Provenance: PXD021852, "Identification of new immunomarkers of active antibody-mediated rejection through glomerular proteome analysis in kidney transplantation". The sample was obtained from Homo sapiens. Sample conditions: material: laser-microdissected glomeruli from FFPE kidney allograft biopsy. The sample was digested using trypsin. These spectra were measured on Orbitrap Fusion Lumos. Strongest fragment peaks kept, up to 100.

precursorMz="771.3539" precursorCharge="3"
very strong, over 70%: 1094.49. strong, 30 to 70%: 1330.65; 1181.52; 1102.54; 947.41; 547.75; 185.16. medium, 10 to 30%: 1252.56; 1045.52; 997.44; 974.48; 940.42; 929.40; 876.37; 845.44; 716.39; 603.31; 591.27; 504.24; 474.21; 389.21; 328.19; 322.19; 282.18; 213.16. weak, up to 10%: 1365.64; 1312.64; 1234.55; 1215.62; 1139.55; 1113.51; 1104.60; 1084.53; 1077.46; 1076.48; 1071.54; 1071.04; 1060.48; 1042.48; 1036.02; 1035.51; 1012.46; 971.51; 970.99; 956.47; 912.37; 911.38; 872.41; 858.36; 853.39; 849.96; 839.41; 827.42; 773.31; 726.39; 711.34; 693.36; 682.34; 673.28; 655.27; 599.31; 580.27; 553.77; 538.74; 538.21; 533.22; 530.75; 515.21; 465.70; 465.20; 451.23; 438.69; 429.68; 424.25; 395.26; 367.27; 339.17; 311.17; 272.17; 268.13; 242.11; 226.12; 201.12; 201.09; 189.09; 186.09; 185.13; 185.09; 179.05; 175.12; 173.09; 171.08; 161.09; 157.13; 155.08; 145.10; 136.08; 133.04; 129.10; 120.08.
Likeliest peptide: TSAGSEGTGQALASPGSC(cam)LEEFR, 99%
Modifications: carbamidomethylation on C18; Share of listed intensity explained: 48%; Protein: Collagen alpha-3(IV) chain (COL4A3, Q01955); Protein positions: 1587-1609; Species: Homo sapiens; Measured neutral mass: 2311.040 Da; Termini: one end was not made by the enzyme; Order not shown by the fragments: T1-S2, A3-E6, G7-Q10
Peak assignments: 120.08 = immonium F, 133.04 = immonium C(cam), 155.08 = internal-PG, 157.13 = internal-AL-CO, 161.09 = a2, 171.08 = b2-H2O, 175.12 = y1, 185.09 = internal-SP, 185.13 = internal-AL, 186.09 = internal-GQ, 189.09 = b2, 226.12 = y3^2, 242.11 = b3-H2O, 322.19 = y2, 451.23 = y3, 515.21 = b6-H2O, 533.22 = b6, 538.74 = y9-H2O^2, 547.75 = y9^2, 580.27 = y4, 591.27 = y10^2, 673.28 = b8-H2O, 693.36 = y5, 853.39 = y6, 858.36 = b10-H2O, 876.37 = b10, 929.40 = b11-H2O, 940.42 = y7, 947.41 = b11, 997.44 = y8, 1042.48 = b12-H2O, 1060.48 = b12, 1076.48 = y9-H2O, 1077.46 = y9-NH3, 1094.49 = y9, 1113.51 = b13-H2O, 1181.52 = y10, 1234.55 = y11-H2O, 1252.56 = y11, 1365.64 = y12